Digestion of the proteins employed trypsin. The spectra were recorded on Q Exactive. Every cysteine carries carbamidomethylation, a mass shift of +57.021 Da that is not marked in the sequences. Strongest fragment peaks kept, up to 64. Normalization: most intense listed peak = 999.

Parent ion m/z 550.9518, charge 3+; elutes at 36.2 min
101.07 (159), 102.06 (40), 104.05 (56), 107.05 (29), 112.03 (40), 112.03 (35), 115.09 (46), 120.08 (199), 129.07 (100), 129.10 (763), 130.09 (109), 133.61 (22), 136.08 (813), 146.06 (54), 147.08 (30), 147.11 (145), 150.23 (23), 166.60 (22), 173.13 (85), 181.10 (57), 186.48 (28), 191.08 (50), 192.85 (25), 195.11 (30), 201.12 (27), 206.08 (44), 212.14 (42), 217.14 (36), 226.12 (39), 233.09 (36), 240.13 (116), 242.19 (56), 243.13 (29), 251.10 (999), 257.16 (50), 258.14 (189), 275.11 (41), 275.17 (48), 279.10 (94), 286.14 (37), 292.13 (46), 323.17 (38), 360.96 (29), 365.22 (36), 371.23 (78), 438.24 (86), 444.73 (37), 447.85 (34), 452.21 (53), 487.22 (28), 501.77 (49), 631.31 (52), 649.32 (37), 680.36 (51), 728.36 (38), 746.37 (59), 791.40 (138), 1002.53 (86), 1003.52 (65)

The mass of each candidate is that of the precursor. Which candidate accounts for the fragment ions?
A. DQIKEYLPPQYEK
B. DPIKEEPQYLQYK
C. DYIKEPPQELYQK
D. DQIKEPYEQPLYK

Option C: DYIKEPPQELYQK. For the b and y ions, the match counts are 1 for A, 2 for B, 9 for C and 1 for D.

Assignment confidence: confident, 99%
Ion assignments: imm. Q = 101.07, imm. E = 102.06, y_1-H2O = 129.10, y_1-NH3 = 130.09, imm. Y = 136.08, y_1 = 147.11, int. PP = 195.11, int. PQ = 226.12, int. IK = 242.19, int. EL = 243.13, a_2 = 251.10, y_2-H2O = 257.16, y_2-NH3 = 258.14, y_2 = 275.17, b_2 = 279.10, int. YQ = 292.13, int. PPQ = 323.17, int. IKE = 371.23, y_3 = 438.24, y_7-NH3++ = 444.73, int. EPPQ = 452.21, y_8++ = 501.77, b_5-H2O = 631.31, b_5 = 649.32, y_5 = 680.36, b_6-H2O = 728.36, b_6 = 746.37, y_6-NH3 = 791.40, y_8 = 1002.53